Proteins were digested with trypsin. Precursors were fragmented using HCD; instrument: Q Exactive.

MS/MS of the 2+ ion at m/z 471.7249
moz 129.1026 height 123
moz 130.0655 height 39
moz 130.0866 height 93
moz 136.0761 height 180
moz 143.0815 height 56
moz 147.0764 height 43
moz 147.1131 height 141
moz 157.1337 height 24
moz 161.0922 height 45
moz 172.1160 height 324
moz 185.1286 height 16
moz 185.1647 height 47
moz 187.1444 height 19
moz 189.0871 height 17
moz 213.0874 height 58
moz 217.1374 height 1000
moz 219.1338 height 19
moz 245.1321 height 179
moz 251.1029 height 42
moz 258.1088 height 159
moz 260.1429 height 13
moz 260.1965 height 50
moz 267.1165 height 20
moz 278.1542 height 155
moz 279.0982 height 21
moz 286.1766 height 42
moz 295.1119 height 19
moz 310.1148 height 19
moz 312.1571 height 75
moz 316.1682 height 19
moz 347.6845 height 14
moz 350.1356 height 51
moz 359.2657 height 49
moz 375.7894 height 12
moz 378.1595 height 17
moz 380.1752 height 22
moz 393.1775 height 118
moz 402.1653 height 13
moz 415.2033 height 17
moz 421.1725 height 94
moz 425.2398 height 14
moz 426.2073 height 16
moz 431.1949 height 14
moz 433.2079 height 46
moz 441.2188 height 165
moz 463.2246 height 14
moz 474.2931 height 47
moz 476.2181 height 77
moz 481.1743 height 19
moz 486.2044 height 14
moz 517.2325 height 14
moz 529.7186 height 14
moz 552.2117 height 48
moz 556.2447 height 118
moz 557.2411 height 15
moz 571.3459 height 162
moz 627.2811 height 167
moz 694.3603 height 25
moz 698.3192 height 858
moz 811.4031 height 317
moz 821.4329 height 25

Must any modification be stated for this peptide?
No modifications to list.

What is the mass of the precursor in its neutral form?
Evaluating 2 × (m/z − 1.00728) gives 941.435 Da.

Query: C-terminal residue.
Lysine, symbol K.

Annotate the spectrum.
147.1131 y(1) +K, 278.1542 y(2) +M, 441.2188 y(3) +Y, 556.2447 y(4) +D, 627.2811 y(5) +A, 698.3192 y(6) +A, 811.4031 y(7) +L, 245.1321 b(2) +ML, 316.1682 b(3) +A, 129.1026 y(1)-H2O, 130.0866 y(1)-NH3, 260.1429 y(2)-H2O, 217.1374 a(2), 143.0815 internal AA, 157.1337 internal LA-CO, 185.1286 internal LA, 251.1029 internal DY-CO, 258.1088 internal AAD, 267.1165 internal YM-CO, 279.0982 internal DY, 295.1119 internal YM, 350.1356 internal ADY, 421.1725 internal AADY, 481.1743 internal ADYM, 136.0761 immonium Y

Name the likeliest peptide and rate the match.
1. MLAADYMK (0.99)

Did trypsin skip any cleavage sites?
None present.